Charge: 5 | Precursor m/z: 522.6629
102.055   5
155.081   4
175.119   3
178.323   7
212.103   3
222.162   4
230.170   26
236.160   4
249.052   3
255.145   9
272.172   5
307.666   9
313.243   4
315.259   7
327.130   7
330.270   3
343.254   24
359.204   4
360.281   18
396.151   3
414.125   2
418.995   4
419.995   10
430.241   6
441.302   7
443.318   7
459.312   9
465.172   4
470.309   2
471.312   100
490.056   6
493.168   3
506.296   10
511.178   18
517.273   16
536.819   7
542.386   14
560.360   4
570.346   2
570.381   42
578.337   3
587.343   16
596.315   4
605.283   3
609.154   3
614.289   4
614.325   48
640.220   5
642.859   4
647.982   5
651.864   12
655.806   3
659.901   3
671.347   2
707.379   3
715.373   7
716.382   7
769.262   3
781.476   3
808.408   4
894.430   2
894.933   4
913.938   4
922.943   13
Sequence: (tmt)-LQVPGGDS(ph)DEETK(tmt)TPSASPR [likely]; (tmt)-LQVPGGDSDEET(ph)K(tmt)TPSASPR [long shot]
These differ only in where the modification sits.
From protein: Obscurin (Obscn, A2AAJ9) | Residues: 6505-6524 | Organism: Mus musculus | Observed mass: 2608.278 Da
Identified fragments, taking the likeliest candidate: y1 = 175.119, y2 = 272.172, y3 = 359.204, y4 = 430.241, y5 = 517.273, y6 = 614.325, y6^2 = 307.666, y7 = 715.373, y8^2 = 536.819, y9^2 = 587.343, y10^2 = 651.864, y11^2 = 716.382, b1 = 343.254, b2 = 471.312, b3 = 570.381, b6 = 781.476, y2-NH3 = 255.145, y6-H2O = 596.315, y9-H2O^2 = 578.337, y10-H2O^2 = 642.859, y11-H2O^2 = 707.379, y13-H3PO4^2 = 808.408, y15-H3PO4^2 = 894.430, y16-H3PO4^2 = 922.943, a1 = 315.259, a2 = 443.318, a3 = 542.386, internal PG = 155.081, internal PGG = 212.103, internal PGGD = 327.130, internal TK(tmt)-H2O = 441.302, internal TK(tmt) = 459.312, internal TK(tmt)T = 560.360, internal PGGDS(ph)D = 609.154, imm. E = 102.055, whole tag = 230.170, y15-H3PO4^2 13C = 894.933

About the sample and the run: The biological material was derived from Mus musculus. The protein sample was treated with trypsin for digestion. These spectra were measured on Orbitrap Fusion Lumos.